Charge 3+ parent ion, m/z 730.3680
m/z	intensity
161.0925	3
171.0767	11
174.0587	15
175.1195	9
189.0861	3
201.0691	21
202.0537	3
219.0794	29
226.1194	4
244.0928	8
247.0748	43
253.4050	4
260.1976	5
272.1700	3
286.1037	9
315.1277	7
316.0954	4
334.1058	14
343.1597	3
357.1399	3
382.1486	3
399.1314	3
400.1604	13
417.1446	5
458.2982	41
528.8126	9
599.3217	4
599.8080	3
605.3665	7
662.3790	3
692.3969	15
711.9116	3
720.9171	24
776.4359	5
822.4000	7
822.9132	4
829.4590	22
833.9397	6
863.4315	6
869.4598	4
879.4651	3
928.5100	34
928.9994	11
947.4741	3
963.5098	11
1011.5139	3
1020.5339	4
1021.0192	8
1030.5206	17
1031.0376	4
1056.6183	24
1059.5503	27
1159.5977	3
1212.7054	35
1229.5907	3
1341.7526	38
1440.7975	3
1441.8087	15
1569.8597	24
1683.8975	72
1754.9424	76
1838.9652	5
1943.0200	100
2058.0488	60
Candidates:
* MDSTANEVEGVKVHSFPTIK	99%
Theoretical neutral mass: 2188.0834 Da
Mass error: -0.6 ppm
Bond coverage: 15 of 19
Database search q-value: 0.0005
From protein: Protein disulfide-isomerase (NEMVEDRAFT_v1g118540, A7SHH5)
Position in protein: 422-441
Taxon: Nematostella vectensis
Measured neutral mass: 2188.082 Da
Order taken from the database: G10-V11, K12-V13, P17-T18, I19-K20
Matched peaks: 161.0925 [int(ST-CO)]; 171.0767 [int(ST-H2O)]; 189.0861 [int(ST)]; 219.0794 [a2]; 244.0928 [int(NE)]; 247.0748 [b2]; 260.1976 [y2]; 315.1277 [int(ANE)]; 316.0954 [b3-H2O]; 334.1058 [b3]; 343.1597 [int(NEV)]; 417.1446 [b4-H2O]; 458.2982 [y4]; 528.8126 [y9^2+]; 605.3665 [y5]; 662.3790 [y12-H2O^2+]; 692.3969 [y6]; 711.9116 [y13-H2O^2+]; 720.9171 [y13^2+]; 776.4359 [y14-H2O^2+]; 829.4590 [y7]; 833.9397 [y15-NH3^2+]; 869.4598 [y16-NH3^2+]; 963.5098 [y18-NH3^2+]; 1021.0192 [y19-NH3^2+]; 1056.6183 [y9]; 1212.7054 [y11]; 1341.7526 [y12]; 1569.8597 [y14]; 1683.8975 [y15]; 1754.9424 [y16]; 1838.9652 [y17-NH3]; 1943.0200 [y18]; 2058.0488 [y19]

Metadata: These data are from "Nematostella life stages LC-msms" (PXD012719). The sample was obtained from Nematostella vectensis. The proteins underwent trypsin digestion. These spectra were measured on Q Exactive. The software merged each recognised isotope cluster into one peak at charge 1.